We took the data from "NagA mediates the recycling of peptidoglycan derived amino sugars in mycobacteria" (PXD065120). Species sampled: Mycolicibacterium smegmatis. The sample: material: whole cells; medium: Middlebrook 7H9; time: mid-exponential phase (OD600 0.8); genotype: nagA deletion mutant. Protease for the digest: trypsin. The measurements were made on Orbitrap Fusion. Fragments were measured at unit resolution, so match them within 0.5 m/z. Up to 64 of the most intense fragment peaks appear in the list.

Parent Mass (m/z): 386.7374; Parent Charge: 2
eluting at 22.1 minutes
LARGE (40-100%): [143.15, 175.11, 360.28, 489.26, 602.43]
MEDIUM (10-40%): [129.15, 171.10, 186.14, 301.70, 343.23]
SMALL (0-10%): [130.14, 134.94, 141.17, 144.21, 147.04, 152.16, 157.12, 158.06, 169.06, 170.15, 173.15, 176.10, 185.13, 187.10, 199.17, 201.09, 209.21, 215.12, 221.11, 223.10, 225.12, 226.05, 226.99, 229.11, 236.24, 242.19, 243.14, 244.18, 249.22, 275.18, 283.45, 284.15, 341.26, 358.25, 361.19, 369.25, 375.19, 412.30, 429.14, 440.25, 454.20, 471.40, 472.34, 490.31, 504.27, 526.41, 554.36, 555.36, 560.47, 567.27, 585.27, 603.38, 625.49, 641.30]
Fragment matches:
* 175.11 = y1+
* 360.28 = y3+
* 489.26 = y4+
* 602.43 = y5+
* 301.70 = y5++
* 171.10 = b2+
* 284.15 = b3+
* 157.12 = y1-H2O+
* 158.06 = y1-NH3+
* 343.23 = y3-NH3+
* 236.24 = y4-H2O++
* 143.15 = a2+
* 361.19 = y3+ 13C
* 490.31 = y4+ 13C
* 603.38 = y5+ 13C
Rank 1: GLLEGKR
Assignment confidence: 99%
Could also be: -
PTMs: none
Monoisotopic mass: 771.4603 Da
Error: -0.1 ppm
Intensity explained: 62%
Bond coverage: 4 of 6
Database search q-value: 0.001
Observed mass: 771.460 Da